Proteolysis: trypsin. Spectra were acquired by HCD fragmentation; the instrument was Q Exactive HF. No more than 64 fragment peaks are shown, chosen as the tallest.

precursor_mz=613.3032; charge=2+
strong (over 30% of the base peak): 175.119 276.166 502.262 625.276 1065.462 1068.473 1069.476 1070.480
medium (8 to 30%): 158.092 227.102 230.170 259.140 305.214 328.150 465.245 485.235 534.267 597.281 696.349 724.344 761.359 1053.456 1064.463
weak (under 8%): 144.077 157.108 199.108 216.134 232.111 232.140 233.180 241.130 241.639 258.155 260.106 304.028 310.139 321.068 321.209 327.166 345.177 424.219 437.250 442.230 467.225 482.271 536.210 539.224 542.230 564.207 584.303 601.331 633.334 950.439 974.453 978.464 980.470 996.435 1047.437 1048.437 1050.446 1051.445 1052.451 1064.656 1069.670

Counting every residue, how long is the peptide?
A total of 7 residues.

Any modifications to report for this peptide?
Yes. Reportable: a TMTpro tag on the N-terminus, carbamidomethylation on C1 and carbamidomethylation on C2.

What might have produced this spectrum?
(+304.21)-C(+57.02)C(+57.02)VPETR [0.99]

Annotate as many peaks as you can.
* 175.119 = y1
* 276.166 = y2
* 502.262 = y4
* 601.331 = y5
* 761.359 = y6
* 465.245 = b1
* 625.276 = b2
* 724.344 = b3
* 950.439 = b5
* 157.108 = y1-H2O
* 158.092 = y1-NH3
* 258.155 = y2-H2O
* 259.140 = y2-NH3
* 485.235 = y4-NH3
* 584.303 = y5-NH3
* 437.250 = a1
* 597.281 = a2
* 696.349 = a3
* 199.108 = internal PE-CO
* 227.102 = internal PE
* 232.111 = internal C(+57.02)V-CO
* 260.106 = internal C(+57.02)V
* 310.139 = internal PET-H2O
* 328.150 = internal PET
* 305.214 = tag ion

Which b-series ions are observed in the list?
b1, b2, b3 and b5.

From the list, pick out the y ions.
y1, y2, y4, y5 and y6.

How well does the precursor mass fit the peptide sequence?
The computed m/z is 613.3031; the error is therefore +0.2 ppm.

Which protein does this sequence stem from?
Neurolysin, mitochondrial (Nln, P42676), residues 255 to 261 (not unique: other genes encoding it, 1).